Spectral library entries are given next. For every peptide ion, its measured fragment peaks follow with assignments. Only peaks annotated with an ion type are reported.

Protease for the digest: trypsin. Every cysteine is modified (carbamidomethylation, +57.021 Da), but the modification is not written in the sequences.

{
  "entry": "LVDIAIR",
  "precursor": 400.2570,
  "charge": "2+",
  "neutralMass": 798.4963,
  "mz": [86.099,175.118,185.127,185.167,201.123,213.157,229.121,271.174,288.207,328.183,342.220,359.244,587.359,686.423],
  "h": [1000,259,223,781,538,182,365,219,146,229,156,375,817,421],
  "annotation": ["imm. L/I","y1","internal IA","a2","internal DI-CO","b2","internal DI","y2-NH3","y2","b3","y3-NH3","y3","y5","y6"]
}
Estimated confidence: very high